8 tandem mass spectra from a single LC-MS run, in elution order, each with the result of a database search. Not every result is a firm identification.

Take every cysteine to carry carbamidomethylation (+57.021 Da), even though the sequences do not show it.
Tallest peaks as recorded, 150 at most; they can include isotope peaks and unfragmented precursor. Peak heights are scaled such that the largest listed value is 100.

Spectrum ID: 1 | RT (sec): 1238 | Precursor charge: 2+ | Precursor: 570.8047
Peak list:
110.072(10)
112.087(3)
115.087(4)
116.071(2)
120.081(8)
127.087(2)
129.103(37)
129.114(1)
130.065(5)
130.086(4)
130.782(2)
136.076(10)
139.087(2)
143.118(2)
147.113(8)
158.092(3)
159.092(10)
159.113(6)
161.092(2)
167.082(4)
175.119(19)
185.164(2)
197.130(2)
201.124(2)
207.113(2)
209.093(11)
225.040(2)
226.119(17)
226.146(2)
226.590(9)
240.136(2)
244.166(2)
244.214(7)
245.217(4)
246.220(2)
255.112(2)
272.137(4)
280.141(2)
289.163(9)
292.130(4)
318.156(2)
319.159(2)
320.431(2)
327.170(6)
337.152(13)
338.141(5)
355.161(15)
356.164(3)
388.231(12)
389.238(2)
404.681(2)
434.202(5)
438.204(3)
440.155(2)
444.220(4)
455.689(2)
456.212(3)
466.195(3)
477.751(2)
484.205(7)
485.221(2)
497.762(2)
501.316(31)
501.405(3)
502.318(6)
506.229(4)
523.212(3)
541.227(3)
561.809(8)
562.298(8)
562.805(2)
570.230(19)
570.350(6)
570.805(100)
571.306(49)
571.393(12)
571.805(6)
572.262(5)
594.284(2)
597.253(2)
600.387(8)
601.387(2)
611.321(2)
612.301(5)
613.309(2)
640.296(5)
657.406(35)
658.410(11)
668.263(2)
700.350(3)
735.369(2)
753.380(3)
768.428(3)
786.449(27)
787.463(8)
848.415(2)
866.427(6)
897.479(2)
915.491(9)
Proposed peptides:
* KN[Ammonia-loss]EEGVIVNR [tentative]
Fragment ions: imm. R-NH3 (112.087) | imm. R (129.114) | y1-NH3 (158.092) | y1 (175.119) | b2-NH3 (209.093) | b2 (226.119) | y2-NH3 (272.137) | y2 (289.163) | a3 (327.170) | b3-H2O (337.152) | b3 (355.161) | b3 13C (356.164) | y3 (388.231) | y3 13C (389.238) | a4 (456.212) | b4-H2O (466.195) | b4 (484.205) | y4 (501.316) | y4 13C (502.318) | b5-H2O (523.212) | b5 (541.227) | parent-NH3²⁺ (562.298) | parent-NH3²⁺ 13C (562.805) | parent²⁺ (570.805) | parent²⁺ 13C (571.306) | parent²⁺ 13C2 (571.805) | y5 (600.387) | y5 13C (601.387) | a6 (612.301) | a6 13C (613.309) | b6 (640.296) | y6 (657.406) | y6 13C (658.410) | b7-H2O (735.369) | b7 (753.380) | y7 (786.449) | y8-H2O (897.479) | y8 (915.491)

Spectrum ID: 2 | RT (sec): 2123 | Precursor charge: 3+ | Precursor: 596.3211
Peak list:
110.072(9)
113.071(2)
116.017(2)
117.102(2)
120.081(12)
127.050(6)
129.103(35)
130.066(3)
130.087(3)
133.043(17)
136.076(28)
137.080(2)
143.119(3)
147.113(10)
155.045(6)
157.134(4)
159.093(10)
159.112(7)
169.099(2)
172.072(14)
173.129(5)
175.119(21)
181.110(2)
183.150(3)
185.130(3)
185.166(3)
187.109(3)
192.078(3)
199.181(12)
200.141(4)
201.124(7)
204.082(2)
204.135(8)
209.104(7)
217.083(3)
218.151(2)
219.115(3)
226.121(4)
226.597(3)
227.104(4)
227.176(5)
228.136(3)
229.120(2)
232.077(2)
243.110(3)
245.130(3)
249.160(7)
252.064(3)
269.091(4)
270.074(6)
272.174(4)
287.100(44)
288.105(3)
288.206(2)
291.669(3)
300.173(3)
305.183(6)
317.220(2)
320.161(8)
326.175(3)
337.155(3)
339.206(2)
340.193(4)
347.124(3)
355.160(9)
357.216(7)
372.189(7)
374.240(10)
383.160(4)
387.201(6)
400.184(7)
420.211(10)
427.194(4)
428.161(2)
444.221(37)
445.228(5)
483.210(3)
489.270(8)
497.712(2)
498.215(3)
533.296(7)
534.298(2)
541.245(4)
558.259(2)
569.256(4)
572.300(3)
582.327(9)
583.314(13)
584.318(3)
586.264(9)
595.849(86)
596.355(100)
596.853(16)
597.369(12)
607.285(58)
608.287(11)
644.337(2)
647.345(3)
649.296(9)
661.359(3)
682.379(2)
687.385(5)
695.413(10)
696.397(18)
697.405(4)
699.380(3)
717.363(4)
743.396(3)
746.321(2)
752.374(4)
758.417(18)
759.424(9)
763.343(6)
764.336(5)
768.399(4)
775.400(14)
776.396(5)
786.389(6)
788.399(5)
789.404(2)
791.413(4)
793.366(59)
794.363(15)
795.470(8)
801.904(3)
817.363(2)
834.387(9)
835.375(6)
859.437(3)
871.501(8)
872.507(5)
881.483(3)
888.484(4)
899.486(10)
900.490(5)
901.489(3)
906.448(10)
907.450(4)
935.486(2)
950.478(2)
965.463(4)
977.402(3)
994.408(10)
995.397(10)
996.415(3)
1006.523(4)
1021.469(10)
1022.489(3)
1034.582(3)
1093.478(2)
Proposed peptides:
* AKEEQLSLINQLN[Deamidated]SAK [good]
Modified residues: deamidation on N13
Precursor mass error: -3.2 ppm
Explained intensity: 11%
Cleavages seen: 9 of 15
Fragment ions: y1-H2O (129.103) | y1-NH3 (130.087) | y1 (147.113) | b2 (200.141) | y2-NH3 (201.124) | y2 (218.151) | y3 (305.183) | y4 (420.211) | y5 (533.296) | y5 13C (534.298) | b5-NH3 (569.256) | y6 (661.359) | b7-H2O (768.399) | y7 (775.400) | b8-H2O (881.483) | y8 (888.484) | b8 (899.486) | b8 13C (900.490) | b8 13C2 (901.489)

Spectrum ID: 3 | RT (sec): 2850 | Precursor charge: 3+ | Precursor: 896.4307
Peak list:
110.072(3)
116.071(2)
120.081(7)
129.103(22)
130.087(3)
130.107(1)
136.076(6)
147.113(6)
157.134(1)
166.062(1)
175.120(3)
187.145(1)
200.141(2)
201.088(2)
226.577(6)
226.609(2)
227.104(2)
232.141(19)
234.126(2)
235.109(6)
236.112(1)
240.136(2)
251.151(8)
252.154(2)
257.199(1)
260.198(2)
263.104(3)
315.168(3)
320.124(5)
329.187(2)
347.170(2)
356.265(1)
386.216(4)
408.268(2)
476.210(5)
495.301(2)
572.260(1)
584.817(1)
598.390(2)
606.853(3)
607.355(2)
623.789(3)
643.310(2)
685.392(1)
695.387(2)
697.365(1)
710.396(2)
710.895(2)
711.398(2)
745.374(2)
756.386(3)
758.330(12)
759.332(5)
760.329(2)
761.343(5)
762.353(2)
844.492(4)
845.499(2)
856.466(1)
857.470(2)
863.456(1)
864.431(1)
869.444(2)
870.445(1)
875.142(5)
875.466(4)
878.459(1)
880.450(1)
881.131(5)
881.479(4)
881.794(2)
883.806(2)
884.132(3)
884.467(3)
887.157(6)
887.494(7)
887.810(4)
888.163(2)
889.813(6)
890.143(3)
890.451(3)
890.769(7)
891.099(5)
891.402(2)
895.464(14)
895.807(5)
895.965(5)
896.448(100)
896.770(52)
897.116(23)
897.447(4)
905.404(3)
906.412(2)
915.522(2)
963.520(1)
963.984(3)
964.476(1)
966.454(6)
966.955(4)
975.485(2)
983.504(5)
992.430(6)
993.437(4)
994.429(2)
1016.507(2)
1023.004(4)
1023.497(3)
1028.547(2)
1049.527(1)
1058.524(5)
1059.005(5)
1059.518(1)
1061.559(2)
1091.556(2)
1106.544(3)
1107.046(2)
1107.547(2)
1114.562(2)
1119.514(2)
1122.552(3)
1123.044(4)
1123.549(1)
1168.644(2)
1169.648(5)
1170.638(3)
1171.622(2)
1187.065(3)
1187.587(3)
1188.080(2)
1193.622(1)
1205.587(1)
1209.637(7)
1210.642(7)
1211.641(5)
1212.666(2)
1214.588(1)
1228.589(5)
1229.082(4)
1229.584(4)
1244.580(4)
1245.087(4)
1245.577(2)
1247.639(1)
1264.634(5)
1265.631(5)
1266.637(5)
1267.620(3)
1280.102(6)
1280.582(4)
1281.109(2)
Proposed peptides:
* KADEQALSQLLEDRDVDAVDEN[Deamidated]GR [firm]
Modified residues: deamidation on N22
Precursor mass error: +0.8 ppm
Explained intensity: 20%
Cleavages seen: 13 of 23
Fragment ions: y1 (175.120) | b2 (200.141) | y2 (232.141) | b3 (315.168) | y3 (347.170) | y4 (476.210) | b5 (572.260) | y11²⁺ (623.789) | b6 (643.310) | b7 (756.386) | y7 (761.343) | y7 13C (762.353) | parent-NH3³⁺ (890.769) | parent-NH3³⁺ 13C (891.099) | b17²⁺ (963.984) | y17²⁺ (966.454) | y17²⁺ 13C (966.955) | y18²⁺ (1023.004) | y18²⁺ 13C (1023.497) | y19-H2O²⁺ (1049.527) | y19²⁺ (1058.524) | b20²⁺ (1106.544) | b20²⁺ 13C (1107.046) | b20²⁺ 13C2 (1107.547) | y20²⁺ (1122.552) | y20²⁺ 13C (1123.044) | y20²⁺ 13C2 (1123.549) | y21²⁺ (1187.065) | b22²⁺ (1228.589) | b22²⁺ 13C (1229.082) | b22²⁺ 13C2 (1229.584) | y22²⁺ (1244.580) | y22²⁺ 13C (1245.087) | y23²⁺ (1280.102)

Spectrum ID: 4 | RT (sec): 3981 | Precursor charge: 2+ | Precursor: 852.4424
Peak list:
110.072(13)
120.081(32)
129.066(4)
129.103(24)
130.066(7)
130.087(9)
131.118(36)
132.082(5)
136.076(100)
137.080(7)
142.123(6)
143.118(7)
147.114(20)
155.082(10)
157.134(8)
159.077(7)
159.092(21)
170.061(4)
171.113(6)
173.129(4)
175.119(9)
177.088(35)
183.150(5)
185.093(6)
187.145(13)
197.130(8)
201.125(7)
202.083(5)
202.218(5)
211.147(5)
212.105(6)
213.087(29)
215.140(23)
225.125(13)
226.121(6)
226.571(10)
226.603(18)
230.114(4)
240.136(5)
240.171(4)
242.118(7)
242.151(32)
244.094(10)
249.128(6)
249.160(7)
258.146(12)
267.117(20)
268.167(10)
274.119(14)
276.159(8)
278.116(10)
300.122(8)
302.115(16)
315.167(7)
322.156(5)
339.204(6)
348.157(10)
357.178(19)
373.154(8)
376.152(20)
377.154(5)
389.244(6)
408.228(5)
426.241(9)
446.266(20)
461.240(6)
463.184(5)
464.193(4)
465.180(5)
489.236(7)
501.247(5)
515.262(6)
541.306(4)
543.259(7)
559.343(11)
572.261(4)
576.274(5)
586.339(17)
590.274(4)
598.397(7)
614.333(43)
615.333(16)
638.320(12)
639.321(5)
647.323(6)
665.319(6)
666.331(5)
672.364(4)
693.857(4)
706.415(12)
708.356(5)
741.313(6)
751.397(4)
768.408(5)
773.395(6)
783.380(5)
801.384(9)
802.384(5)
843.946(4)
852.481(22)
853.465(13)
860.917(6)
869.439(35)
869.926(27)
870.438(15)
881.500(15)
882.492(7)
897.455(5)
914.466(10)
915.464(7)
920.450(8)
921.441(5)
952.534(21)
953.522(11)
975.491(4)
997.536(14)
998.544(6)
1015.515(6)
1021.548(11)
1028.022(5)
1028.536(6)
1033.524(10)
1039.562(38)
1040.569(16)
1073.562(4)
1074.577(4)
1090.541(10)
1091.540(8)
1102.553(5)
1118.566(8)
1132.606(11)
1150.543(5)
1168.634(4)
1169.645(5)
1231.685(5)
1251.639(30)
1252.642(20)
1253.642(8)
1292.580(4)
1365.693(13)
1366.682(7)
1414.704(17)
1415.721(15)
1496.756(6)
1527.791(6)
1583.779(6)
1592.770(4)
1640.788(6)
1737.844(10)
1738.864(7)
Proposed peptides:
* KGEWLPGLASPDYLTG [firm]
Modified residues: none
Precursor mass error: +8.0 ppm
Explained intensity: 35%
Cleavages seen: 10 of 15
Fragment ions: imm. Y (136.076) | imm. Y 13C (137.080) | y2-H2O (159.077) | imm. W (159.092) | y2 (177.088) | GLA internal (242.151) | LPG internal (268.167) | SPD internal (300.122) | b3 (315.167) | PGLA internal (339.204) | GEW internal (373.154) | PDY internal (376.152) | PDY internal 13C (377.154) | SPDY internal (463.184) | PDYL internal (489.236) | b4 (501.247) | a5 (586.339) | b5 (614.333) | b5 13C (615.333) | y6 (665.319) | b7 (768.408) | b8 (881.500) | b9 (952.534) | y10-H2O (975.491) | b10-H2O (1021.548) | b10 (1039.562) | b10 13C (1040.569) | y11 (1090.541) | y11 13C (1091.540) | b12 (1251.639) | b12 13C (1252.642) | b12 13C2 (1253.642) | b13 (1414.704) | b14 (1527.791)

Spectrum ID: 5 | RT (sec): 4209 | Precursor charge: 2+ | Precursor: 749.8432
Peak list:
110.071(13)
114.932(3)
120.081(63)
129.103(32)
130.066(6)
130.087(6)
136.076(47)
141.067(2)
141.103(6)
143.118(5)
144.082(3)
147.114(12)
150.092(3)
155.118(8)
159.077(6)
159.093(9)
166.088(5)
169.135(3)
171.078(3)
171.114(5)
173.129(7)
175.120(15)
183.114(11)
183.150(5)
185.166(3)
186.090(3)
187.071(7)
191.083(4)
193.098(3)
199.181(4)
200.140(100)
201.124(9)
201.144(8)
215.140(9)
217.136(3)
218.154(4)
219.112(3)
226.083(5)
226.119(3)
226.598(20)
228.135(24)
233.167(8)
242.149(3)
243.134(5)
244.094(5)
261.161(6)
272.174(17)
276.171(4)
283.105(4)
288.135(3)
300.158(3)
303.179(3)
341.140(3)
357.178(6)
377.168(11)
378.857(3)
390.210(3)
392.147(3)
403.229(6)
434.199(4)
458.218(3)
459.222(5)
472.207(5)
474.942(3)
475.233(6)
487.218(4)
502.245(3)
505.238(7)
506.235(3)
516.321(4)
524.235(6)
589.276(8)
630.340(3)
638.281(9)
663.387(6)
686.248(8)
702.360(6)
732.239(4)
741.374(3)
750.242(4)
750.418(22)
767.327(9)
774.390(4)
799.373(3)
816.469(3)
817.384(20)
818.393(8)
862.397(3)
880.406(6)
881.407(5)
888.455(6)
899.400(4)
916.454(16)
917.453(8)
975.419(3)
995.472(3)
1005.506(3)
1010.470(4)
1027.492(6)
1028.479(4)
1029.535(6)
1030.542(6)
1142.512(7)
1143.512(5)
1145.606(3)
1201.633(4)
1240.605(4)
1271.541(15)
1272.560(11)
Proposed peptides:
* NIEDFLENFKDD [firm]
Modified residues: none
Precursor mass error: +6.3 ppm
Explained intensity: 34%
Cleavages seen: 8 of 11
Fragment ions: imm. F (120.081) | a2 (200.140) | a2 13C (201.144) | b2 (228.135) | b3 (357.178) | y3 (377.168) | EDF internal (392.147) | b4 (472.207) | y8-H2O²⁺ (505.238) | y4-H2O (506.235) | y4 (524.235) | y5 (638.281) | y6 (767.327) | y7-H2O (862.397) | y7 (880.406) | y7 13C (881.407) | y8-NH3 (1010.470) | y8 (1027.492) | y9 (1142.512) | y9 13C (1143.512) | y10 (1271.541)

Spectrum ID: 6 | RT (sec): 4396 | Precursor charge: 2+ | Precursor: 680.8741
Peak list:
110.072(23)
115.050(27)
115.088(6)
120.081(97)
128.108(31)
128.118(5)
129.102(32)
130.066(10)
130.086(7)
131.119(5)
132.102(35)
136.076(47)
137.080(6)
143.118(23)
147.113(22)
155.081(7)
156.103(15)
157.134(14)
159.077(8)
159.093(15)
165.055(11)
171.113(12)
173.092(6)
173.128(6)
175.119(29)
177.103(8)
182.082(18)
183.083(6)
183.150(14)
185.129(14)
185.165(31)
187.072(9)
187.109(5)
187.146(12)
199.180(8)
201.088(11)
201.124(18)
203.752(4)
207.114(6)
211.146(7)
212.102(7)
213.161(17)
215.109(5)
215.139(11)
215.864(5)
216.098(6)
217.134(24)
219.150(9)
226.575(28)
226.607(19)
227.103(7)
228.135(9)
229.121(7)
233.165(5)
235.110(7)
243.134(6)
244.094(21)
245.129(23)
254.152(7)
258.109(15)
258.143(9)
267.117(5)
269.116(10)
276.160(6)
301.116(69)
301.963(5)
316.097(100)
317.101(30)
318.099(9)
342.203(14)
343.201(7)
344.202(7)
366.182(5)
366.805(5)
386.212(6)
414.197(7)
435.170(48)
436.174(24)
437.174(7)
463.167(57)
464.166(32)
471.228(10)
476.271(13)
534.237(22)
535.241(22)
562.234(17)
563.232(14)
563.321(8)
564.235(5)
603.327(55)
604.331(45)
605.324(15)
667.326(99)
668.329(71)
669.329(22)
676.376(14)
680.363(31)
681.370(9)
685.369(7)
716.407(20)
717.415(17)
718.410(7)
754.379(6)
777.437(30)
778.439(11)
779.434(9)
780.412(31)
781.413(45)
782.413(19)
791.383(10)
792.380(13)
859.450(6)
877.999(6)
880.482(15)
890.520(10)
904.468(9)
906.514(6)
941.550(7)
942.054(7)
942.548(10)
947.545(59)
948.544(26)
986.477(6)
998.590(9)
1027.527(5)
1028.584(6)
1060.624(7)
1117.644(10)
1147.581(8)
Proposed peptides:
* [Carbamyl]-AEGLGLTLSSLEK [good]
Modified residues: carbamylation on the N-terminus
Precursor mass error: +6.7 ppm
Explained intensity: 19%
Cleavages seen: 10 of 12
Fragment ions: b1 (115.050) | y1-H2O (129.102) | y1-NH3 (130.086) | y1 (147.113) | a2 (216.098) | b2 (244.094) | y2-H2O (258.143) | y2 (276.160) | b3 (301.116) | b4 (414.197) | b5 (471.228) | y4 (476.271) | y6 (676.376) | y7 (777.437) | y7 13C (778.439) | b8-H2O (780.412) | y8 (890.520) | y9 (947.545) | y9 13C (948.544) | y10 (1060.624) | y11 (1117.644)

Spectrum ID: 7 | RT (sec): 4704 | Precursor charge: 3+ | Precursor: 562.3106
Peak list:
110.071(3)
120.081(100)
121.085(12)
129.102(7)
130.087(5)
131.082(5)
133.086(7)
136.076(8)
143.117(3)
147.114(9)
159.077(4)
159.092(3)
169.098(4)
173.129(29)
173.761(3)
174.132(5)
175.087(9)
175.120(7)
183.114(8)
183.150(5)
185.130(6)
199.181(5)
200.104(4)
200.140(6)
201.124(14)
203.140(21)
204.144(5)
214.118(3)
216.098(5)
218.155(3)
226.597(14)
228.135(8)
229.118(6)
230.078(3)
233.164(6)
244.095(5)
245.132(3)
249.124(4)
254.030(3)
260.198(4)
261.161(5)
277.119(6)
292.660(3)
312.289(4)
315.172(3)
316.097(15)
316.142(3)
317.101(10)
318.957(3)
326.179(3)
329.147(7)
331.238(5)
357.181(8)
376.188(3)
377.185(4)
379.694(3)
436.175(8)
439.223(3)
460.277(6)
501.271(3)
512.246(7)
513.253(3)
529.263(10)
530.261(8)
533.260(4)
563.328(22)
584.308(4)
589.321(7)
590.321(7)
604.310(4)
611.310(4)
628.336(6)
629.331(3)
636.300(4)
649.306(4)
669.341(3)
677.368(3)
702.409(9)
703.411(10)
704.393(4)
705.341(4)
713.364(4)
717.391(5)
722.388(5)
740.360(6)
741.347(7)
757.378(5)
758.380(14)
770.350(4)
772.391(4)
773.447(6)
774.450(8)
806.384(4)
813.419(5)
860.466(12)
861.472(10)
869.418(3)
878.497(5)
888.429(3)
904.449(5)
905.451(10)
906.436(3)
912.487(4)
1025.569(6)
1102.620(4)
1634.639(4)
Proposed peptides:
* LN[Deamidated]QVQAGLSALEEALK [fair]
* LNQ[Deamidated]VQAGLSALEEALK [speculative]
Same sequence; the site is what is uncertain.
Fragment ions (top candidate): y1-H2O (129.102) | y1-NH3 (130.087) | y1 (147.114) | a2 (201.124) | b2 (229.118) | y2 (260.198) | y3 (331.238) | b3 (357.181) | b4-NH3 (439.223) | y4 (460.277) | b5 (584.308) | y5 (589.321) | y6 (702.409) | y7 (773.447) | y8 (860.466) | y8 13C (861.472) | b9 (912.487)

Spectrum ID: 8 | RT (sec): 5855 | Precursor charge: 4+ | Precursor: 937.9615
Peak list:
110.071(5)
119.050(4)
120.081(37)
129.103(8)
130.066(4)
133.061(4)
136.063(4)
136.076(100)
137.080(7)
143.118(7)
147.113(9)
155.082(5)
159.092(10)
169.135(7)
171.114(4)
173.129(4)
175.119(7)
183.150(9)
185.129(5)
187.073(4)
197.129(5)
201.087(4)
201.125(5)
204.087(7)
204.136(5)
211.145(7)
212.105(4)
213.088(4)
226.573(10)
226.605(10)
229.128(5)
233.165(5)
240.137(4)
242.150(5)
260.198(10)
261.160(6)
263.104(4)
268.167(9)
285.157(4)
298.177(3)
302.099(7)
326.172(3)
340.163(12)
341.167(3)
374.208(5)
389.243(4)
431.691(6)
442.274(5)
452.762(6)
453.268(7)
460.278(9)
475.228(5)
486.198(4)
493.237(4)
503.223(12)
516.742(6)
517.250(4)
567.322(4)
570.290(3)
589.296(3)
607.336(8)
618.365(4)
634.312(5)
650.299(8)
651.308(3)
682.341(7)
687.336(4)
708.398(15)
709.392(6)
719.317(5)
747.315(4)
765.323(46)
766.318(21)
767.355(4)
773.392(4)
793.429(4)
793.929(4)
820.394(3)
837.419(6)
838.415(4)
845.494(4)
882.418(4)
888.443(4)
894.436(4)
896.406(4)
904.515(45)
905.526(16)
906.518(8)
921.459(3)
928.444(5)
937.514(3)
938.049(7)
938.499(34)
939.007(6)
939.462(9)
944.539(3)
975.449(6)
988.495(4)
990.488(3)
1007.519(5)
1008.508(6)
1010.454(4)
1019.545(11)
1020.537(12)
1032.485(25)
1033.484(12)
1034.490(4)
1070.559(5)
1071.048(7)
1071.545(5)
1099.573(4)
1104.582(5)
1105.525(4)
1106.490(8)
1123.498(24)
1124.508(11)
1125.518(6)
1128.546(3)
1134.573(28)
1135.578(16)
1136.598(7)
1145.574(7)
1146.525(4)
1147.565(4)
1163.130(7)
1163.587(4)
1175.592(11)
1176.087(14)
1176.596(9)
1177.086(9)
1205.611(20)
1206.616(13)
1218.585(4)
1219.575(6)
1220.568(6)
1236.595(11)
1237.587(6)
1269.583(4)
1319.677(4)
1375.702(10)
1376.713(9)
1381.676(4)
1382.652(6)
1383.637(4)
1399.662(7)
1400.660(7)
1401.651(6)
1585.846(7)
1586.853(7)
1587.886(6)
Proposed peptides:
* INGLD[Dehydrated]GVGEGNDLYPGGQYFDPLGLADDPVTFAELK [speculative]
* INGLDGVGE[Dehydrated]GNDLYPGGQYFDPLGLADDPVTFAELK [speculative]
* INGLDGVGEGND[Dehydrated]LYPGGQYFDPLGLADDPVTFAELK [speculative]
Same sequence; the site is what is uncertain.
Fragment ions (top candidate): imm. F (120.081) | y1-H2O (129.103) | imm. Y (136.076) | imm. Y 13C (137.080) | GL-CO internal (143.118) | y1 (147.113) | PG internal (155.082) | PV-CO internal (169.135) | GL internal (171.114) | VT-CO internal (173.129) | PL-CO internal (183.150) | LA internal (185.129) | GE internal (187.073) | PV internal (197.129) | AE internal (201.087) | VT internal (201.125) | PL internal (211.145) | PGG internal (212.105) | DP internal (213.088) | GLA internal (242.150) | y2 (260.198) | FD internal (263.104) | PLG internal (268.167) | b3 (285.157) | PVT internal (298.177) | ADD internal (302.099) | DPL internal (326.172) | PGGQ internal (340.163) | PGGQ internal 13C (341.167) | LYP internal (374.208) | y3 (389.243) | y4-H2O (442.274) | y8²⁺ (452.762) | y4 (460.278) | b7-NH3 (634.312) | PGGQYF internal (650.299) | PGGQYF internal 13C (651.308) | y6 (708.398) | y15²⁺ (793.429) | y15²⁺ 13C (793.929) | b9-NH3 (820.394) | b9 (837.419) | b9 13C (838.415) | b10 (894.436) | y8 (904.515) | y8 13C (905.526) | y9 (1019.545) | b12-NH3 (1106.490) | b12 (1123.498) | b12 13C (1124.508) | b12 13C2 (1125.518) | y10 (1134.573) | y10 13C (1135.578) | y22²⁺ (1175.592) | y22²⁺ 13C (1176.087) | y22²⁺ 13C2 (1176.596) | y11 (1205.611) | y11 13C (1206.616) | b13-H2O (1218.585) | b13-NH3 (1219.575) | b13-NH3 13C (1220.568) | b13 (1236.595) | y13 (1375.702) | y13 13C (1376.713) | b14-NH3 (1382.652) | b14 (1399.662) | b14 13C (1400.660) | y15 (1585.846) | y15 13C (1586.853)

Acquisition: The sample material stems from Arabidopsis thaliana. Sample details: strain: Col-0; genotype: wild type; treatment: 15N metabolic labelling. Protease for the digest: trypsin. These are HCD spectra acquired on Orbitrap Exploris 240.